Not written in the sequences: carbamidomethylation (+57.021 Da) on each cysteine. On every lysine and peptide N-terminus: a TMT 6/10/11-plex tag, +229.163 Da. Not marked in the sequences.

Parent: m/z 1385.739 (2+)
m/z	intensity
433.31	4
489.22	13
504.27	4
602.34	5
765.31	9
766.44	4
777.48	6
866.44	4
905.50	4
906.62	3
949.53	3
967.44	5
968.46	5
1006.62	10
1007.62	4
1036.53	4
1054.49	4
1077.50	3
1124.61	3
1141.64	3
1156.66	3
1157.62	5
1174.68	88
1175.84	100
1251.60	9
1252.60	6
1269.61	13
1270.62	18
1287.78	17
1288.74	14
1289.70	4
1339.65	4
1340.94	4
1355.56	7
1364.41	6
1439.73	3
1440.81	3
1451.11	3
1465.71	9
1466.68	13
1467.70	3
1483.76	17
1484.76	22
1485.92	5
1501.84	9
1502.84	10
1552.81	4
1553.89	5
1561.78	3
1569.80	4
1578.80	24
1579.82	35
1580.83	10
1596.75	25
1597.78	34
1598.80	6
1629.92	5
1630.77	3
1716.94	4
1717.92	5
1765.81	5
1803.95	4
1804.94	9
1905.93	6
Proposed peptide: SGDLYTTSSQLTLPATQCLAGK (confidence 99%)
Mods: only the fixed ones
Elemental formula: C114[13C]8H202N28[15N]2O40S
Monoisotopic mass: 2769.4624 Da
Matched intensity: 66%
Bonds covered: 16 of 21
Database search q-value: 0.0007
Source protein: Immunoglobulin heavy constant alpha 1 (IGHA1, P01876)
Position in protein: 60-81
Protein's organism: Homo sapiens
Precursor neutral mass: 2769.463 Da
Specificity: one end was not made by the enzyme
Fragment assignments:
433.31	y2+
489.22	b3+
504.27	y3+
602.34	b4+
765.31	b5+
766.44	b5+ M+1
777.48	y5+
866.44	b6+
905.50	y6+
949.53	b7-H2O+
967.44	b7+
1006.62	y7+
1007.62	y7+ M+1
1036.53	b8-H2O+
1054.49	b8+
1077.50	y8+
1156.66	y9-H2O+
1157.62	y9-NH3+
1174.68	y9+
1251.60	b10-H2O+
1269.61	b10+
1270.62	y10-NH3+
1287.78	y10+
1288.74	y10+ M+1
1465.71	b12-H2O+
1466.68	b12-NH3+
1467.70	b12-NH3+ M+1
1483.76	b12+
1484.76	y12-NH3+
1485.92	y12-NH3+ M+1
1501.84	y12+
1502.84	y12+ M+1
1578.80	b13-H2O+
1579.82	b13-NH3+
1580.83	b13-NH3+ M+1
1596.75	b13+
1629.92	y13+
1630.77	y13+ M+1
1716.94	y14+
1717.92	y14+ M+1
1803.95	y15+

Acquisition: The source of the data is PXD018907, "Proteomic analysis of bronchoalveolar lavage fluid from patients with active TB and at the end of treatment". Organism of origin: Homo sapiens. Sample details: material: bronchoalveolar lavage fluid supernatant; mixed groups: active TB pretreatment and end of treatment in one TMT set; extract: albumin and IgG depleted, C18 StageTip fractionated peptides; fraction: fraction 7. The peptides result from digestion with trypsin. Fragmentation: CID; instrument: Orbitrap Fusion Lumos. Fragment tolerance: 0.5 m/z.